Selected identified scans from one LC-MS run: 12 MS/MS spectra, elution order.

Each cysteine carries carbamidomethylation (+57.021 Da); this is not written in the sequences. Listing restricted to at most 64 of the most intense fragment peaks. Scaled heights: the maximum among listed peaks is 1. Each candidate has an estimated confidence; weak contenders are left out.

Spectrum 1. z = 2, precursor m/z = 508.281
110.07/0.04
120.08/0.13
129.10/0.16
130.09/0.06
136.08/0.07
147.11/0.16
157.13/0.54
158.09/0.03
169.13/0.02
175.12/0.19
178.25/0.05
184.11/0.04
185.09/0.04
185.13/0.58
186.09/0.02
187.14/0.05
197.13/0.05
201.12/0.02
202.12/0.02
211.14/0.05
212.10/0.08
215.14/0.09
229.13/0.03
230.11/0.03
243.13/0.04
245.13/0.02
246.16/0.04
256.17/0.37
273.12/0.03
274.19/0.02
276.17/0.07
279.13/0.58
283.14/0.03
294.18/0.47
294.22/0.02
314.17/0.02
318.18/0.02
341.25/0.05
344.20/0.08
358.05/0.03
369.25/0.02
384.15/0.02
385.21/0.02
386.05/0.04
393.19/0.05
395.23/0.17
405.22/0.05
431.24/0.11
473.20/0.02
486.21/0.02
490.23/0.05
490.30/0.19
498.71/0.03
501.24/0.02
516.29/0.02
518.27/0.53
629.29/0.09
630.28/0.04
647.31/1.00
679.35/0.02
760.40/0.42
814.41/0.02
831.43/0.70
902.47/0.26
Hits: {"LAAIESGQAR": 0.99}
Mods: none
Share of listed intensity explained: 62%
Order taken from the database: G7-Q8
Peak assignments: [(647.31, "y6"), (831.43, "y8"), (185.13, "b2"), (157.13, "a2"), (518.27, "y5"), (760.40, "y7"), (256.17, "b3"), (902.47, "y9"), (175.12, "y1"), (431.24, "y4"), (215.14, "int. IE-28"), (341.25, "a4"), (243.13, "int. IE"), (630.28, "y6-17"), (246.16, "y2"), (158.09, "y1-17"), (273.12, "int. SGQ"), (229.13, "y2-17"), (314.17, "int. AIE"), (385.21, "int. AAIE"), (814.41, "y8-17"), (501.24, "y5-17"), (369.25, "b4"), (186.09, "int. GQ")]

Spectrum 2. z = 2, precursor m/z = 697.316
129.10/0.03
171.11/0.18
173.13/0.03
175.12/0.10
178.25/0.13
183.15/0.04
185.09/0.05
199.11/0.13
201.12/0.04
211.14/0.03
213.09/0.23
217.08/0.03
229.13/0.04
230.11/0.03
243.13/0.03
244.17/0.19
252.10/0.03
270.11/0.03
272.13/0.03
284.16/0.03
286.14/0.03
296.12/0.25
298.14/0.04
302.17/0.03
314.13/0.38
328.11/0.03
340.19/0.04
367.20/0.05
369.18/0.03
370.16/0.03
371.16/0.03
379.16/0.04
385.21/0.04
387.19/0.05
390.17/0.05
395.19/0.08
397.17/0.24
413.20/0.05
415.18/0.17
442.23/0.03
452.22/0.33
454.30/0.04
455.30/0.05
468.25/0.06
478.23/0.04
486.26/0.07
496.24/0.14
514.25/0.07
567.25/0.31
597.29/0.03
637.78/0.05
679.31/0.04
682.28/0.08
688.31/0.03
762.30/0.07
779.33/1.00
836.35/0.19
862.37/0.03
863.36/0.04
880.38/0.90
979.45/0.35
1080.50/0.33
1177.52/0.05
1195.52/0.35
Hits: {"TPDTVTPDDYNR": 0.99}
Mods: none
Share of listed intensity explained: 82%
Order taken from the database: T1-P2, Y10-N11
Peak assignments: [(779.33, "y6"), (880.38, "y7"), (314.13, "b3"), (979.45, "y8"), (1195.52, "y10"), (452.22, "y3"), (1080.50, "y9"), (567.25, "y4"), (296.12, "b3-18"), (397.17, "b4-18"), (213.09, "int. PD"), (171.11, "a2"), (415.18, "b4"), (496.24, "b5-18"), (199.11, "b2"), (175.12, "y1"), (682.28, "y5"), (514.25, "b5"), (762.30, "y6-17"), (486.26, "a5"), (390.17, "y6(2+)"), (185.09, "int. PD-28"), (637.78, "y11-18(2+)"), (413.20, "int. PDTV"), (387.19, "a4"), (1177.52, "y10-18"), (863.36, "y7-17"), (201.12, "int. TV"), (173.13, "int. TV-28"), (328.11, "int. PDD"), (217.08, "int. DT"), (688.31, "p-18(2+)"), (286.14, "a3"), (862.37, "y7-18"), (597.29, "b6-18"), (272.13, "y2-17"), (284.16, "int. TVT-18"), (302.17, "int. TVT")]

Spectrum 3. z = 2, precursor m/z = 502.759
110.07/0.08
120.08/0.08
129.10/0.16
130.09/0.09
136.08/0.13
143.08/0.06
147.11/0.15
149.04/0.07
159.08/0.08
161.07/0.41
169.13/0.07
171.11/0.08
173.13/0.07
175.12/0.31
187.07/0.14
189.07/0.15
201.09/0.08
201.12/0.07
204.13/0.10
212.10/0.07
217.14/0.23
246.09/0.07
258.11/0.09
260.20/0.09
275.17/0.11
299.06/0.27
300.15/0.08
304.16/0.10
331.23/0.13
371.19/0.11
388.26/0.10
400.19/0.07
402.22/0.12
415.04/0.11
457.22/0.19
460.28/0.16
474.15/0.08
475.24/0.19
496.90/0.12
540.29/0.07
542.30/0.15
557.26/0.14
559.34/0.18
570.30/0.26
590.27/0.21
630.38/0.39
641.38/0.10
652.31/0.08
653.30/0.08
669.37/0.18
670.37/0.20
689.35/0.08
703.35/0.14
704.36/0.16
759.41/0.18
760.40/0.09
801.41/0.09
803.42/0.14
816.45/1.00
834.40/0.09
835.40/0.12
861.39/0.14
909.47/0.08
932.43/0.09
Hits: {"GMGEAVEAIK": 0.99}
Mods: none
Share of listed intensity explained: 35%
Order taken from the database: G1-M2
Peak assignments: [(816.45, "y8"), (161.07, "a2"), (630.38, "y6"), (559.34, "y5"), (129.10, "y1-18"), (460.28, "y4"), (147.11, "y1"), (189.07, "b2"), (331.23, "y3"), (371.19, "int. AVEA"), (130.09, "y1-17"), (260.20, "y2"), (258.11, "int. GEA"), (300.15, "int. EAV"), (246.09, "b3")]
Probably mixed in: RQDGIVMIDYHR [z=3] - y1 175.12, b3 400.19, b4 457.22, y3 475.24, b5 570.30, y4 590.27, b6 669.37, y5 703.35, y6 834.40

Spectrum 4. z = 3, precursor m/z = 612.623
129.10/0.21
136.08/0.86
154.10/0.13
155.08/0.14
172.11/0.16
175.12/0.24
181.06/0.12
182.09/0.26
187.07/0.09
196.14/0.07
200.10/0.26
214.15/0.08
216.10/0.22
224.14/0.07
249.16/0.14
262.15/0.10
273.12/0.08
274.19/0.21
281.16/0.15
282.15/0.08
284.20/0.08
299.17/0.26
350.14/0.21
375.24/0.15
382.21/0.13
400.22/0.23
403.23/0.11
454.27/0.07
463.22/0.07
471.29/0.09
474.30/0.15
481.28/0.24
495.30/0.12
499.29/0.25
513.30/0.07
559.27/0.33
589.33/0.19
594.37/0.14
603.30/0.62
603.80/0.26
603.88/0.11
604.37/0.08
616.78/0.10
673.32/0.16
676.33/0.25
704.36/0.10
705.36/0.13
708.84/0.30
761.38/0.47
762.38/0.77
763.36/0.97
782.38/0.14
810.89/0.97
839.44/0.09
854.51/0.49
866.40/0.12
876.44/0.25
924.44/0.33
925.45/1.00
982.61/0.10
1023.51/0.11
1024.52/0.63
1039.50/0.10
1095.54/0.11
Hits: {"SQGFALDQGEREDEVR": 0.99}
Mods: none
Share of listed intensity explained: 20%
Order taken from the database: S1-Q2, Q8-D13
Peak assignments: [(810.89, "y14(2+)"), (559.27, "y9(2+)"), (708.84, "y12(2+)"), (175.12, "y1"), (216.10, "b2"), (274.19, "y2"), (673.32, "y11(2+)"), (782.38, "y13(2+)"), (866.40, "y15-17(2+)"), (403.23, "y3"), (616.78, "y10(2+)"), (273.12, "b3")]
Probably mixed in: QAVYGDDVISR [z=2] - b2 200.10, y2 262.15, b3 299.17, y3 375.24, y4 474.30, y5 589.33, y6 704.36, y7 761.38, y8 924.44, y9 1023.51

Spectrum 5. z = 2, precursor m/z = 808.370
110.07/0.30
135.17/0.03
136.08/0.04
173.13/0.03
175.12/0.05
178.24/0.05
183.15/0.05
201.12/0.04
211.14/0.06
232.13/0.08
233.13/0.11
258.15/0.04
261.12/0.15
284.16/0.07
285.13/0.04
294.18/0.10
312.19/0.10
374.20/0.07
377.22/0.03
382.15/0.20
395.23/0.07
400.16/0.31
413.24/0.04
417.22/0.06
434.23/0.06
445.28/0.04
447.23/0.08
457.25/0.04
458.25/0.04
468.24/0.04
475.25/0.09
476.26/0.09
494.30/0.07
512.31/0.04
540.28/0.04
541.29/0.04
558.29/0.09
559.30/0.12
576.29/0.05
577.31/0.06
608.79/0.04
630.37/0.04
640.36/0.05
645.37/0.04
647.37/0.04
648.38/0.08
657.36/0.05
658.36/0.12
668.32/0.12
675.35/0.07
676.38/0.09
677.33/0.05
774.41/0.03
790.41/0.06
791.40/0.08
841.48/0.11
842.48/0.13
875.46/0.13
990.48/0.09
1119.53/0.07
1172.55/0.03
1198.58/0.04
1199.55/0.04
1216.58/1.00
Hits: {"DFHPEDTVVETGNR": 0.99}
Mods: none
Share of listed intensity explained: 47%
Source protein: 3-deoxy-D-arabinoheptulosonate-7-phosphate synthase (Moth_1335, Q2RIU1)
Organism: Moorella thermoacetica
Order taken from the database: D1-F2, V8-E10, T11-N13
Peak assignments: [(1216.58, "y11"), (400.16, "b3"), (110.07, "Imm-H"), (382.15, "b3-18"), (875.46, "y8"), (668.32, "y12-18(2+)"), (990.48, "y9"), (447.23, "y4"), (1119.53, "y10"), (677.33, "y12(2+)"), (175.12, "y1"), (1199.55, "y11-17"), (1198.58, "y11-18"), (608.79, "y11(2+)"), (285.13, "int. FH"), (201.12, "int. TV"), (173.13, "int. TV-28"), (774.41, "y7")]

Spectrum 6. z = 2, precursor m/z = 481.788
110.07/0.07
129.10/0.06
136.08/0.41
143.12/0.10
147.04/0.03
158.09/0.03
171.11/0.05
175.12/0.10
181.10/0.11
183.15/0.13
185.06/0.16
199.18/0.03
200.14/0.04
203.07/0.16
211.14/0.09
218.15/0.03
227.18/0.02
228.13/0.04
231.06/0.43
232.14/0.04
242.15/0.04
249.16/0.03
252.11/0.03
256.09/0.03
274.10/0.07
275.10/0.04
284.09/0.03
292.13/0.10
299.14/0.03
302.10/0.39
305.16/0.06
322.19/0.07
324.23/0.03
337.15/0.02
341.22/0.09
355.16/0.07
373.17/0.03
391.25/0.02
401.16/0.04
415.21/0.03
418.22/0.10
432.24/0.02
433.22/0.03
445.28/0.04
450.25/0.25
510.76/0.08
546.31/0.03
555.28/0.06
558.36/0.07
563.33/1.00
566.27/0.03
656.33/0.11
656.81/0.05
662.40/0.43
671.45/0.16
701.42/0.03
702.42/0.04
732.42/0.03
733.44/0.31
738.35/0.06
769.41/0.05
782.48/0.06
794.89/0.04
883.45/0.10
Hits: {"YQILNIAK": 0.90}
Mods: none
Share of listed intensity explained: 15%
Source protein: Transcription elongation factor GreA (greA, Q2RM50)
Organism: Moorella thermoacetica
Order taken from the database: Y1-Q2, N5-I6, A7-K8
Peak assignments: [(136.08, "Imm-Y"), (671.45, "y6"), (292.13, "b2"), (558.36, "y5"), (782.48, "y7-17"), (129.10, "y1-18"), (275.10, "b2-17"), (445.28, "y4"), (200.14, "y2-18"), (218.15, "y2")]
Probably mixed in: DDAVIQFR [z=2] - y1 175.12, b2 231.06, b3 302.10, y2 322.19, b4 401.16, y3 450.25, y4 563.33, y5 662.40, y6 733.44

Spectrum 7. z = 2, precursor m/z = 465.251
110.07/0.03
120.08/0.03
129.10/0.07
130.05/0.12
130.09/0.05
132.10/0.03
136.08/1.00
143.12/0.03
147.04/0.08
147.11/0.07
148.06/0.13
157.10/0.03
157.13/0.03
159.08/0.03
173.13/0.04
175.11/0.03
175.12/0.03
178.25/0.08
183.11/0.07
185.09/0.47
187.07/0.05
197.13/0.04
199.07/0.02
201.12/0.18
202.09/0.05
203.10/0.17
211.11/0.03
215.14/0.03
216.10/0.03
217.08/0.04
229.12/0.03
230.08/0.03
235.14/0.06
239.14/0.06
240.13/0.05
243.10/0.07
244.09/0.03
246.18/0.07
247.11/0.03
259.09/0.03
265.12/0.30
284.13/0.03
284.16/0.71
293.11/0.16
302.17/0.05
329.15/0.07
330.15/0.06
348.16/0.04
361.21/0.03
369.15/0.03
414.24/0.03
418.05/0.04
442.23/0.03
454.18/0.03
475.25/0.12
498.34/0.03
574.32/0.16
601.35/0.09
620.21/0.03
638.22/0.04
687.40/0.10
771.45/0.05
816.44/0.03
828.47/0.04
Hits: {"[+42.0106]-AELVNDVK": 0.90}
Mods: acetylation on the N-terminus
Share of listed intensity explained: 13%
Order taken from the database: none
Peak assignments: [(574.32, "y5"), (475.25, "y4"), (687.40, "y6"), (129.10, "y1-18"), (147.11, "y1"), (246.18, "y2"), (243.10, "b2"), (130.09, "y1-17"), (816.44, "y7"), (361.21, "y3")]

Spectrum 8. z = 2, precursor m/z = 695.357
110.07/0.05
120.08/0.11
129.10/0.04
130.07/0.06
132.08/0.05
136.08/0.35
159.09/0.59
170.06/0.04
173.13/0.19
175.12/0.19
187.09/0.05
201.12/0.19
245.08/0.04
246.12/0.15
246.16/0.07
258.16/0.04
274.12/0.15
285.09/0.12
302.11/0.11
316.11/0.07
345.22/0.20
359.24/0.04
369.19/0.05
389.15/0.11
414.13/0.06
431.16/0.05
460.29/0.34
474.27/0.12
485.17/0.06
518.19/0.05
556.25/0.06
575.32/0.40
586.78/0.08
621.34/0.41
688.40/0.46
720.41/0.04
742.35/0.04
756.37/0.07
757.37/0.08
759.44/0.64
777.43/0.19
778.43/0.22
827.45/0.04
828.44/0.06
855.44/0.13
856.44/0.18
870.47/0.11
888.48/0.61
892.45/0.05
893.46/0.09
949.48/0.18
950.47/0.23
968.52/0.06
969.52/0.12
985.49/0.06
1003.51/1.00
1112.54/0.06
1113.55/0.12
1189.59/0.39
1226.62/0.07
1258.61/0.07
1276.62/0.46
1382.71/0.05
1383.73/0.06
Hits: {"ISWDEALDTIAR": 0.99}
Mods: none
Share of listed intensity explained: 63%
Order taken from the database: none
Peak assignments: [(1003.51, "y9"), (759.44, "y7"), (888.48, "y8"), (159.09, "Imm-W"), (1276.62, "y11"), (688.40, "y6"), (575.32, "y5"), (1189.59, "y10"), (460.29, "y4"), (201.12, "b2"), (173.13, "a2"), (175.12, "y1"), (274.12, "int. SW"), (246.12, "int. SW-28"), (389.15, "int. SWD"), (302.11, "int. WD"), (870.47, "y8-18"), (586.78, "y10-17(2+)"), (246.16, "y2"), (1258.61, "y11-18"), (316.11, "int. DEA"), (985.49, "y9-18"), (369.19, "b3-18"), (431.16, "int. WDE"), (518.19, "int. SWDE"), (245.08, "int. DE"), (359.24, "y3")]
Probably mixed in: LSVFDHGVLYGDGVFEGIR [z=3] - y3 345.22, y4 474.27, y5 621.34, y6 720.41, b7 756.37, y7 777.43, b8 855.44, y9 949.48, b9 968.52, y10 1112.54

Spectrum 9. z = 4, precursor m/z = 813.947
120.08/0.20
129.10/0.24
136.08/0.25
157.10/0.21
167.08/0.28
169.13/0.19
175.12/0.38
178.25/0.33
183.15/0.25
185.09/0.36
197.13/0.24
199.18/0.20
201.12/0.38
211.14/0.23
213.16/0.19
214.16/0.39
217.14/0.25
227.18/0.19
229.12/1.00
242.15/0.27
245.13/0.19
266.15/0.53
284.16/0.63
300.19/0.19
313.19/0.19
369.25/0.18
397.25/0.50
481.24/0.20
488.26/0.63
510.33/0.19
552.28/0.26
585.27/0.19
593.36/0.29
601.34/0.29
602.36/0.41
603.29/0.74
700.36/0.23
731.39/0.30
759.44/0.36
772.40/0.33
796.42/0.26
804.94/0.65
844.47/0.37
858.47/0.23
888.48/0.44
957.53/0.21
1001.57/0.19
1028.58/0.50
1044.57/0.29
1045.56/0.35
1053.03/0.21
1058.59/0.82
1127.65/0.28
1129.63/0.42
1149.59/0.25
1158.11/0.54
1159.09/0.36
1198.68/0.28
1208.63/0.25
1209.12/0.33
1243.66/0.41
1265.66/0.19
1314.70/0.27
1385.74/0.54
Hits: {"IDVPSVLLTPIMVDKDNMVQTVIKDGFHK": 0.90}
Mods: none
Share of listed intensity explained: 37%
Source protein: D-xylose-binding periplasmic protein (Moth_2022, Q2RGX1)
Organism: Moorella thermoacetica
Order taken from the database: I1-D2, V3-L8, P10-I11, M12-V22, G26-K29
Peak assignments: [(229.12, "b2"), (603.29, "y5"), (284.16, "int. VPS"), (488.26, "y4"), (1385.74, "y12-17"), (1158.11, "y20(2+)"), (266.15, "int. VPS-18"), (397.25, "int. PSVL"), (201.12, "a2"), (844.47, "y7"), (772.40, "y20(3+)"), (731.39, "y6"), (1208.63, "y21(2+)"), (1149.59, "y20-17(2+)"), (129.10, "y1-18"), (1053.03, "y18(2+)"), (120.08, "Imm-F"), (510.33, "int. PSVLL"), (300.19, "a3")]
Probably mixed in: QIAANAGLEGSVIVER [z=2] - y1 175.12, b2 242.15, b3 313.19, y7 759.44, y8 888.48, y9 1001.57, y10 1058.59, y11 1129.63, y12 1243.66, y13 1314.70

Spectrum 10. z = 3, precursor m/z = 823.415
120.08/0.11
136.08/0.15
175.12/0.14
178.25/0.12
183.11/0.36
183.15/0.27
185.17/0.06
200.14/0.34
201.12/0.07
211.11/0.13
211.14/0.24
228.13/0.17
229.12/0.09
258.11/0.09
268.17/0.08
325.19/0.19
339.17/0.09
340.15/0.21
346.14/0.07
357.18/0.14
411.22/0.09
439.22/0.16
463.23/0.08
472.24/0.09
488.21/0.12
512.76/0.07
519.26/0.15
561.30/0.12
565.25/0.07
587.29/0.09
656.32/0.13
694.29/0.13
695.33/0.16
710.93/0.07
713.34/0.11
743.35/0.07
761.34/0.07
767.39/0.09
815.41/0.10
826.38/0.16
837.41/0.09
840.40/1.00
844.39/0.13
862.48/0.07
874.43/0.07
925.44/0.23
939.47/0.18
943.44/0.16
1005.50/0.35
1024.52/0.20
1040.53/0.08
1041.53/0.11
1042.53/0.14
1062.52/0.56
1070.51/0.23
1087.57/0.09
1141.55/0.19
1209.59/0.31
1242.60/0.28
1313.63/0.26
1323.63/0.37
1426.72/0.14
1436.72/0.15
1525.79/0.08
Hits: {"QVEVAADMVVLATAMVPSHGWEK": 0.99}
Mods: none
Share of listed intensity explained: 51%
Order taken from the database: Q1-V2, V4-D7, G20-K23
Peak assignments: [(840.40, "y7"), (200.14, "a2"), (1242.60, "y11"), (1313.63, "y12"), (1070.51, "y9"), (925.44, "b9-18"), (340.15, "b3-17"), (1024.52, "b10-18"), (1141.55, "y10"), (939.47, "y8"), (228.13, "b2"), (439.22, "b4-17"), (695.33, "b7-18"), (826.38, "b8-18"), (519.26, "y4"), (357.18, "b3"), (1426.72, "y13"), (1042.53, "b10"), (211.11, "b2-17"), (694.29, "int. PSHGWE"), (656.32, "y5"), (844.39, "b8"), (713.34, "b7"), (229.12, "int. VE"), (339.17, "b3-18"), (258.11, "int. AAD"), (1525.79, "y14"), (743.35, "y6"), (346.14, "int. DMV"), (201.12, "int. VE-28")]

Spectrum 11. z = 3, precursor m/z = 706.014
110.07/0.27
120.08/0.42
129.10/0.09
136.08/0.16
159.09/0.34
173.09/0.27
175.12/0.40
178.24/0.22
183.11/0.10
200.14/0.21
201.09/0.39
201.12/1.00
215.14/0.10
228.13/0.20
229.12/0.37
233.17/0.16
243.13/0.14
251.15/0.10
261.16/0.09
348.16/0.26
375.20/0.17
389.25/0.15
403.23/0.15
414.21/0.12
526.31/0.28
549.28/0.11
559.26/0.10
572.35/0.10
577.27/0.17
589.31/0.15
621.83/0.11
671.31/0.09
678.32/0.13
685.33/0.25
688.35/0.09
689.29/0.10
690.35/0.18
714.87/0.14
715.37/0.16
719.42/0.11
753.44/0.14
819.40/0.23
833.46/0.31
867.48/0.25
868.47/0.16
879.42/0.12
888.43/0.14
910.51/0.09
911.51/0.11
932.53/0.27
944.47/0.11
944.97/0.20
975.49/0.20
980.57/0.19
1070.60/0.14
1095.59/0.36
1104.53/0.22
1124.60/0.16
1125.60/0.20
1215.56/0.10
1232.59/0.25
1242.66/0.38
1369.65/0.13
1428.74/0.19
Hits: {"DLLEYLHQEGVETWLDR": 0.99}
Mods: none
Share of listed intensity explained: 39%
Order taken from the database: D1-L2, L3-L6, G10-V11, L15-D16
Peak assignments: [(201.12, "a2"), (175.12, "y1"), (229.12, "b2"), (159.09, "Imm-W"), (110.07, "Imm-H"), (685.33, "y11(2+)"), (1232.59, "y10"), (819.40, "y6"), (1104.53, "y9"), (944.97, "y15(2+) 13C"), (975.49, "y8"), (690.35, "y5"), (136.08, "Imm-Y"), (589.31, "y4"), (403.23, "y3"), (1369.65, "y11"), (879.42, "y14-17(2+)"), (414.21, "int. YLH"), (944.47, "y15(2+)"), (1215.56, "y10-17")]
Probably mixed in: LPHLPPSLASGIVNFVQGLR [z=3] - y5 572.35, y6 719.42, y7 833.46, y8 932.53, b11 1070.60

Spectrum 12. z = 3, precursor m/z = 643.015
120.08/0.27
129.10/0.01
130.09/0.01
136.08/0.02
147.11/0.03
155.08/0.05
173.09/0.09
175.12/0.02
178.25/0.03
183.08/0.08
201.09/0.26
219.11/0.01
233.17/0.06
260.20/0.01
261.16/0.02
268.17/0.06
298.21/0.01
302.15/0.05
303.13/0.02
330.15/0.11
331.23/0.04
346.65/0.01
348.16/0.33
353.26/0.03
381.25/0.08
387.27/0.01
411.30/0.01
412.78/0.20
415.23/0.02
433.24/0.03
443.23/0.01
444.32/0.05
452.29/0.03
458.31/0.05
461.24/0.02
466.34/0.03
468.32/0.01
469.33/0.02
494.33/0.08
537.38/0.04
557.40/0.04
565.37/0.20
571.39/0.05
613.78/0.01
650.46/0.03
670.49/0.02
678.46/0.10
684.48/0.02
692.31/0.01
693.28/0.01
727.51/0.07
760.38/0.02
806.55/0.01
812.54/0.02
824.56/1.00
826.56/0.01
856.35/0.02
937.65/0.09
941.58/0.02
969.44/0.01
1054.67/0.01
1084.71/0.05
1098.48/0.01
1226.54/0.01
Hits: {"QDISEHYLEQLIAVLR": 0.90}
Mods: none
Share of listed intensity explained: 7%
Source protein: Transcriptional regulator, BadM/Rrf2 family (Moth_1653, Q2RHY4)
Organism: Moorella thermoacetica
Order taken from the database: Q1-Y7, V14-L15
Peak assignments: [(458.31, "y4"), (571.39, "y5"), (684.48, "y6"), (175.12, "y1"), (136.08, "Imm-Y"), (941.58, "y8"), (812.54, "y7"), (856.35, "b7-17"), (1054.67, "y9"), (346.65, "b6-18(2+)"), (1098.48, "b9-17"), (693.28, "b6-17"), (1226.54, "b10-17"), (969.44, "b8-17"), (692.31, "b6-18"), (613.78, "b10-17(2+)"), (387.27, "y3")]
Probably mixed in: EAFLPGLLLAIK [z=2] - y1 147.11, b2 201.09, y2 260.20, y3 331.23, b3 348.16, y4 444.32, b4 461.24, y5 557.40, y6 670.49, y7 727.51, y8 824.56, y9 937.65, y10 1084.71

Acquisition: Source species: Moorella thermoacetica ATCC 39073. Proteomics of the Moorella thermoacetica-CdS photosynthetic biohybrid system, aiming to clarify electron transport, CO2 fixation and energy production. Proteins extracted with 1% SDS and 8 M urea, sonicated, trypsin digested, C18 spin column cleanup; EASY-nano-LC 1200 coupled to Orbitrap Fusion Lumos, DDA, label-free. Sample details: strain: ATCC 39073. Peptides were produced with trypsin as the protease. Instrument: Orbitrap Fusion Lumos, HCD.